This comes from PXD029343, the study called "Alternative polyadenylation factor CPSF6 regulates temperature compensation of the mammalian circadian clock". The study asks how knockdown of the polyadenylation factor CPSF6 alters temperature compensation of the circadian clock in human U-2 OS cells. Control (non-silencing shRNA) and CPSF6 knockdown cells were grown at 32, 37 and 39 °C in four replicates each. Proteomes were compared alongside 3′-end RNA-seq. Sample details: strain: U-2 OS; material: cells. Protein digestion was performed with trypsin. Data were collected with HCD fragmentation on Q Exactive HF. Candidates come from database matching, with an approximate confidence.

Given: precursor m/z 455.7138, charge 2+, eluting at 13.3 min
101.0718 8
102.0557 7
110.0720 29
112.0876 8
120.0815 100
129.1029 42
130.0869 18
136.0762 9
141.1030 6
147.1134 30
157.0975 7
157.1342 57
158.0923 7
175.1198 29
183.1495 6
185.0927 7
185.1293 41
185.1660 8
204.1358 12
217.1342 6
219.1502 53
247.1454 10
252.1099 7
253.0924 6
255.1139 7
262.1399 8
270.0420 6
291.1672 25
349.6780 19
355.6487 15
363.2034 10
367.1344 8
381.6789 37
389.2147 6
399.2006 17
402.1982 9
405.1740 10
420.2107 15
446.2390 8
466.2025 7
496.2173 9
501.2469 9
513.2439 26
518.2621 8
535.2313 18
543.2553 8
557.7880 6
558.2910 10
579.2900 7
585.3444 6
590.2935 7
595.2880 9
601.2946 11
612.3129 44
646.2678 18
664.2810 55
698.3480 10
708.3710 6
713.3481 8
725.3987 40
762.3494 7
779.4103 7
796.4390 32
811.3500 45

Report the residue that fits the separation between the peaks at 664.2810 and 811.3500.
The residue mass of phenylalanine (F) is 147.0684, which matches the gap of 147.0690.

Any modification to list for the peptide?
No, none to report.

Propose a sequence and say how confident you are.
* VFEDESGK [0.99]

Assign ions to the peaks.
102.0557	immonium E
120.0815	immonium F
129.1029	y1-H2O
130.0869	y1-NH3
147.1134	y1
204.1358	y2
219.1502	a2
247.1454	b2
291.1672	y3
402.1982	y4-H2O
420.2107	y4
646.2678	y6-H2O
664.2810	y6
811.3500	y7